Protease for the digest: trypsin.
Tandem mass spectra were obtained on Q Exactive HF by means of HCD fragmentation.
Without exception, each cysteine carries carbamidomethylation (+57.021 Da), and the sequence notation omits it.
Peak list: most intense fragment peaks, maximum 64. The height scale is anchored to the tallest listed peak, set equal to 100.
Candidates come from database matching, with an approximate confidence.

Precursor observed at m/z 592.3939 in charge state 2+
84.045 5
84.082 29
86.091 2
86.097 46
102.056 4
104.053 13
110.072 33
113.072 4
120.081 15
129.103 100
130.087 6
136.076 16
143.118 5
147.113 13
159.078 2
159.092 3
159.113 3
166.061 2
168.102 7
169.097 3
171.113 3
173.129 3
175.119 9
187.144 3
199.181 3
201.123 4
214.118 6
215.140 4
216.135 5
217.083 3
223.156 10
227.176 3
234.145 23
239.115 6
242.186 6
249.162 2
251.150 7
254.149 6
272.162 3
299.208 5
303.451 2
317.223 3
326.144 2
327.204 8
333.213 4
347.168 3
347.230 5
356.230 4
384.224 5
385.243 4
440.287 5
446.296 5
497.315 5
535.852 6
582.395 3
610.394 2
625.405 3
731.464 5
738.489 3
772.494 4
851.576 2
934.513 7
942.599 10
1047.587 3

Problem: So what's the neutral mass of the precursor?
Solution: That works out to 1182.773 Da: (m/z − 1.00728) × 2.

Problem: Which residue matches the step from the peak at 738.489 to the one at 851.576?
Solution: A gap of 113.087 fits leucine or isoleucine (L/I), residue mass 113.084.

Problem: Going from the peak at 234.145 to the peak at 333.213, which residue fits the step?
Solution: The spacing of 99.068 matches valine (V), whose residue mass is 99.068.

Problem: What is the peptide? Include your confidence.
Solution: LKGLGGVILVSK (99%)

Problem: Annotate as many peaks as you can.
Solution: {"immonium K-NH3": 84.08, "immonium L/I": 86.10, "y1-H2O": 129.10, "y1-NH3": 130.09, "y1": 147.11, "int GGV": 214.12, "y2-H2O": 216.14, "y2": 234.15, "b2": 242.19, "b3": 299.21, "int LGGV": 327.20, "y3": 333.21, "int KGLG": 356.23, "y4": 446.30, "y11++": 535.85, "b7": 625.41, "b8": 738.49, "y8": 772.49, "b9": 851.58, "y10": 942.60}

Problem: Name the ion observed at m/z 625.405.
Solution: You are looking at b7 at m/z 625.405, which corresponds to the first 7 residues (LKGLGGV), charge 1+.

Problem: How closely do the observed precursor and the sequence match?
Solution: We calculate m/z 592.3923, so the error is +2.7 ppm.